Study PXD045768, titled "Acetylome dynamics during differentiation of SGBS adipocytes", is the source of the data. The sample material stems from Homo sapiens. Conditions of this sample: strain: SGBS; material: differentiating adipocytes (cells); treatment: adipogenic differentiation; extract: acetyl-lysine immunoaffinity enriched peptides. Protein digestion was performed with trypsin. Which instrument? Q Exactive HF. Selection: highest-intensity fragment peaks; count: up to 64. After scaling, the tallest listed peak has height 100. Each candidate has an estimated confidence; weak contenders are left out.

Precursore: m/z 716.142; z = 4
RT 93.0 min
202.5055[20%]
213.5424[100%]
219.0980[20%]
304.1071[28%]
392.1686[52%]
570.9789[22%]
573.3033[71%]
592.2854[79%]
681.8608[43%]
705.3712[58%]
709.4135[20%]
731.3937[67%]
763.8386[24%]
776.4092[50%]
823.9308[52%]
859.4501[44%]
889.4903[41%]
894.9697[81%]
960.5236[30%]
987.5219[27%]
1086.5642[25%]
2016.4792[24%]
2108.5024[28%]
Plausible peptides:
* RPGETLLIHSGSGGVGQAAIAIALSLGC(cam)R | fairly confident, 90%
Modified residues: carbamidomethylation on C28
Share of listed intensity explained: 66%
Cleavages seen: 11 of 28
Protein match: Fatty acid synthase (FASN, P49327)
Termini: one end was not made by the enzyme
Residues whose order the peaks leave open: R1-G14, G16-Q17, S25-L26, G27-R29
Matched peaks: 894.97 = b19++, 592.29 = y5, 573.30 = b18+++, 731.39 = b15++, 705.37 = y6, 823.93 = b17++, 392.17 = y3, 776.41 = y7, 859.45 = b18++, 681.86 = b14++, 889.49 = y8, 960.52 = y9